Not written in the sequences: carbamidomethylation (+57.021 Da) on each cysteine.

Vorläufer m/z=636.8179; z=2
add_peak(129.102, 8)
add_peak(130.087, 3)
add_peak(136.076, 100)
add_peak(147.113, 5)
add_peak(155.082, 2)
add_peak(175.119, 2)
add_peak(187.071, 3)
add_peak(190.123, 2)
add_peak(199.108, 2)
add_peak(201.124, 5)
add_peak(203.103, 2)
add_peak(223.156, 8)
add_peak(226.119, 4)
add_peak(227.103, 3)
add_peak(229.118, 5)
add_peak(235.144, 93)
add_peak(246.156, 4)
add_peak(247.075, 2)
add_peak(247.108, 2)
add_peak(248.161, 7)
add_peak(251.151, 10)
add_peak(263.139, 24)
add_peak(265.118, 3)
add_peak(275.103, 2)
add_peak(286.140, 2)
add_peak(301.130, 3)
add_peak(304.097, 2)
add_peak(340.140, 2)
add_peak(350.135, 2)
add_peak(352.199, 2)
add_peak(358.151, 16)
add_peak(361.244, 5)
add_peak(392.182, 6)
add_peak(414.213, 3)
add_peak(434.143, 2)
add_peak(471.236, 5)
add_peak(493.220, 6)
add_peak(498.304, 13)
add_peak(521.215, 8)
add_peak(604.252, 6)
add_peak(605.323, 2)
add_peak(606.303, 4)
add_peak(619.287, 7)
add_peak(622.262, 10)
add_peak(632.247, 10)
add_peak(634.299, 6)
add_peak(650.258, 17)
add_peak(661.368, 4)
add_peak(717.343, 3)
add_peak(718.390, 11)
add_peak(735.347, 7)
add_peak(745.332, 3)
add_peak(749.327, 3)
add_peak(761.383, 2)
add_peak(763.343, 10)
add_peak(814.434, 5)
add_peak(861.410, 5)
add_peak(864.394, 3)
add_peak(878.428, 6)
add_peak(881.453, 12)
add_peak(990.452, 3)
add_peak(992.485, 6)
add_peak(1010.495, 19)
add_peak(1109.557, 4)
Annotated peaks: 136.08 [imm(Y)]; 235.14 [a2]; 263.14 [b2]; 1010.50 [y8]; 358.15 [internal-GYH]; 498.30 [y4]; 881.45 [y7]; 718.39 [y6]; 251.15 [internal-HI]; 521.22 [internal-YGYH]; 129.10 [y1-H2O]; 223.16 [internal-HI-CO]; 248.16 [y2]; 992.49 [y8-H2O]; 392.18 [b3]; 361.24 [y3]; 471.24 [internal-GYHI]; 147.11 [y1]; 229.12 [internal-VE]; 201.12 [internal-VE-CO]; 1109.56 [y9]; 661.37 [y5]; 301.13 [internal-YH]; 130.09 [y1-NH3]; 414.21 [internal-YHI]; 350.14 [internal-EYG]; 352.20 [internal-HIT]
Suggested sequence: YVEYGYHITK, near certain
Modified residues: none
Elemental formula: C61H85N13O17
Mass error: +2.0 ppm
Bonds covered: 9 of 9
Species: Homo sapiens
Measured neutral mass: 1271.621 Da

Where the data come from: Taxon: Homo sapiens. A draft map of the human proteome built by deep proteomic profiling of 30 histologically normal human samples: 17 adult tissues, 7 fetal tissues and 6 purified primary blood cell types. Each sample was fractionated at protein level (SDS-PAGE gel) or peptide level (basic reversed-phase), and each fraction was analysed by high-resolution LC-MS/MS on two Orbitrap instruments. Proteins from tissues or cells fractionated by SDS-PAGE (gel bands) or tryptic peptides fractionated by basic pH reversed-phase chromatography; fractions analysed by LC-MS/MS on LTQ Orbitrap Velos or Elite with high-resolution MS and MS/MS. Sample conditions: clinical group: histologically normal; time: adult; material: monocytes; extract: basic reversed-phase peptide fractionation; method: basic reversed-phase fractionation, LTQ Orbitrap Elite; fraction: 07. Frag. method: HCD.